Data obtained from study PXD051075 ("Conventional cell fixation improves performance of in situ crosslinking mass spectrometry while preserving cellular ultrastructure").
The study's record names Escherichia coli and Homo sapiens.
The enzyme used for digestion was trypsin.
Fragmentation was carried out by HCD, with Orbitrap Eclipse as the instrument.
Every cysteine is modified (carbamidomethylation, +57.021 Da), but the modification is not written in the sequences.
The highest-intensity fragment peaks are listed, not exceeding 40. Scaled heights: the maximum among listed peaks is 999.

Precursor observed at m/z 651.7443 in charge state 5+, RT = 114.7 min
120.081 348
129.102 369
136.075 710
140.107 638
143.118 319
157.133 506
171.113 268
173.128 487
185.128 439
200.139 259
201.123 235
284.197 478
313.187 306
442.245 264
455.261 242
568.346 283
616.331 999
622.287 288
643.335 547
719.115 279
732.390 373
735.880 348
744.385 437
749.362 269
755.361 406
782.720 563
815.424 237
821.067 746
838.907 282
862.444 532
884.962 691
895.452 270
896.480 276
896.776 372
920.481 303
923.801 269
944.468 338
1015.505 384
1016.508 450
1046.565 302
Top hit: AVIVK(+56.03)NIDDGTSDRPYSHALVAGIDRYPR
Reliability: 30%
Precursor neutral mass: 3253.685 Da
Assigned peaks: 136.08 is Imm-Y | 143.12 is a2 | 171.11 is b2 | 284.20 is b3 | 744.39 is y20³⁺ | 782.72 is y21³⁺ | 821.07 is y22³⁺ | 896.78 is y24³⁺ | 944.47 is b17²⁺ | 1046.57 is y9